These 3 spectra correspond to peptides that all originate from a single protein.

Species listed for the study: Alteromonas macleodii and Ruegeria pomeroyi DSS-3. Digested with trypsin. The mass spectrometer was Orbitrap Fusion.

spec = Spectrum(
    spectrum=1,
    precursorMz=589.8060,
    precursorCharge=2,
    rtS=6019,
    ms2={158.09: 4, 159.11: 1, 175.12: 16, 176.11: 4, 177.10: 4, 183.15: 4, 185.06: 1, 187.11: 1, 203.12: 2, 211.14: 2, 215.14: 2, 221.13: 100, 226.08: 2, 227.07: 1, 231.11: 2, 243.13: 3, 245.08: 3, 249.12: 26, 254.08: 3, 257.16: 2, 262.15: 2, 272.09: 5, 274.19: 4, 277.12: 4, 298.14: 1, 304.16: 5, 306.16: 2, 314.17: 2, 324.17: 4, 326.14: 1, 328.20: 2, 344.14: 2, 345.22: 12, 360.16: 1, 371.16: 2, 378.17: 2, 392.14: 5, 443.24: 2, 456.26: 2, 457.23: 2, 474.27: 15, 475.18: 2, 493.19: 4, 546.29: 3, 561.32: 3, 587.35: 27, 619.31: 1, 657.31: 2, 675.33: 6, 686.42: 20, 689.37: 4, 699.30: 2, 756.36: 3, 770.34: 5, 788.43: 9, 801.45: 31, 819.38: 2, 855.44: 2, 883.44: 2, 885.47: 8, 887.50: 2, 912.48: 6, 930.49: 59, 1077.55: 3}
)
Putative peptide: TFEDVIEAVR (0.99)
Peaks accounted for: 158.09 = y1-NH3, 175.12 = y1, 215.14 = int. IE-CO, 221.13 = a2, 227.07 = int. ED-H2O, 231.11 = b2-H2O, 243.13 = int. IE, 245.08 = int. ED, 249.12 = b2, 257.16 = y2-NH3, 274.19 = y2, 277.12 = int. FE, 314.17 = int. IEA, 326.14 = int. EDV-H2O, 328.20 = y3-NH3, 344.14 = int. EDV, 345.22 = y3, 360.16 = b3-H2O, 378.17 = b3, 392.14 = int. FED, 456.26 = y4-H2O, 474.27 = y4, 475.18 = b4-H2O, 493.19 = b4, 587.35 = y5, 686.42 = y6, 801.45 = y7, 912.48 = y8-H2O, 930.49 = y8, 1077.55 = y9
Probable co-eluting peptide: SVHPYDALPLEELER, 3+, precursor 589.97. Ions: 187.11 = b2, 304.16 = y2, 324.17 = b3, 546.29 = y4, 675.33 = y5, 770.34 = b7, 885.47 = y7

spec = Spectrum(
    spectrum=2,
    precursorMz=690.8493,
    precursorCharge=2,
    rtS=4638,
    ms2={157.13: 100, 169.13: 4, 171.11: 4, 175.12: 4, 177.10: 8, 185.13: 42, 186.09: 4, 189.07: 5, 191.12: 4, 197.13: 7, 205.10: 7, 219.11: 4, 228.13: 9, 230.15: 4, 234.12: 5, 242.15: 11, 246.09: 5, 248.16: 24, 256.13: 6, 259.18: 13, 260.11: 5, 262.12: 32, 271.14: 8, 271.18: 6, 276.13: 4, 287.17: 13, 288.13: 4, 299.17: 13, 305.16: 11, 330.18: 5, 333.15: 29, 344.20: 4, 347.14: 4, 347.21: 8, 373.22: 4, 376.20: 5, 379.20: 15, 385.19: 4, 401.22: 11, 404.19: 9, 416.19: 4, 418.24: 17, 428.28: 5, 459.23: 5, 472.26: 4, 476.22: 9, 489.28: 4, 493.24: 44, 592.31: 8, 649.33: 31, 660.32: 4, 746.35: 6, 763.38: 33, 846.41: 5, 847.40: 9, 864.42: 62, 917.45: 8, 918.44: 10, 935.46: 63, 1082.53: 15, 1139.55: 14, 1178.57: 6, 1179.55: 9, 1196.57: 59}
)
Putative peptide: ALGGFATNGVNMTK (0.99)
Peaks accounted for: 157.13 = a2, 171.11 = int. LG, 177.10 = int. GF-CO, 185.13 = b2, 191.12 = int. FA-CO, 205.10 = int. GF, 219.11 = int. FA, 228.13 = int. LGG, 230.15 = y2-H2O, 242.15 = b3, 246.09 = int. NM, 248.16 = y2, 262.12 = int. GGF, 271.14 = int. NGV, 271.18 = a4, 276.13 = int. GFA, 299.17 = b4, 333.15 = int. GGFA, 347.14 = int. NMT, 379.20 = y3, 459.23 = y9-H2O++, 476.22 = y4-NH3, 493.24 = y4, 592.31 = y5, 649.33 = y6, 746.35 = y7-NH3, 763.38 = y7, 846.41 = y8-H2O, 847.40 = y8-NH3, 864.42 = y8, 917.45 = y9-H2O, 918.44 = y9-NH3, 935.46 = y9, 1082.53 = y10, 1139.55 = y11, 1178.57 = y12-H2O, 1179.55 = y12-NH3, 1196.57 = y12

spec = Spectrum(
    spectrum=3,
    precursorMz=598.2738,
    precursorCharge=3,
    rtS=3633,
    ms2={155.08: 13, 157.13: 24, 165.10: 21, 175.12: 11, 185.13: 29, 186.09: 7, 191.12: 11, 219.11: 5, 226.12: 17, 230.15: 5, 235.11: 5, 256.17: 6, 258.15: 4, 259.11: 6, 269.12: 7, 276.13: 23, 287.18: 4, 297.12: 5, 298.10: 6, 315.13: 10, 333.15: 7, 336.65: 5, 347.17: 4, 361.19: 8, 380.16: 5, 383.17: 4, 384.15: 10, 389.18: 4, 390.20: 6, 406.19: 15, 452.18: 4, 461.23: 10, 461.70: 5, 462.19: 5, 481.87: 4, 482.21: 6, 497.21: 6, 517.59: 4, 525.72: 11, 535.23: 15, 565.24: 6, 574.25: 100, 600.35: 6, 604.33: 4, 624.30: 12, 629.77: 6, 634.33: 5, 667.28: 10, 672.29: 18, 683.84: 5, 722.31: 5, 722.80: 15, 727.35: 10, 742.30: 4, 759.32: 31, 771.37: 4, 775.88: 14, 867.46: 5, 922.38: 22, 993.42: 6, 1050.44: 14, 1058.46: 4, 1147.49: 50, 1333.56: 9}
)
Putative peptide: IAFQGEPGAYSHEAC[Carbamidomethyl]R (0.99)
Peaks accounted for: 155.08 = int. PG, 157.13 = a2, 175.12 = y1, 185.13 = b2, 186.09 = int. QG, 191.12 = int. AF-CO, 219.11 = int. AF, 226.12 = int. PGA, 235.11 = int. AY, 276.13 = int. FQ, 297.12 = int. QGE-H2O, 315.13 = int. QGE, 333.15 = int. FQG, 336.65 = y5++, 347.17 = int. AFQ, 380.16 = y6++, 389.18 = int. PGAY, 406.19 = y3, 461.70 = y7++, 497.21 = y8++, 525.72 = y9++, 535.23 = y4, 565.24 = y10-H2O++, 574.25 = y10++, 629.77 = y11-H2O++, 667.28 = y12++, 672.29 = y5, 722.31 = y13-H2O++, 722.80 = y13-NH3++, 759.32 = y6, 922.38 = y7, 993.42 = y8, 1050.44 = y9, 1147.49 = y10, 1333.56 = y12

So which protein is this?
prephenate dehydratase (SPO3539, Q5LMM4, Ruegeria pomeroyi).

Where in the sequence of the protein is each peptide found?
IAFQGEPGAYSHEACR (12-27), TFEDVIEAVR (40-49), ALGGFATNGVNMTK (216-229).

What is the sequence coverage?
Sequence coverage: 40/284 residues, 14%.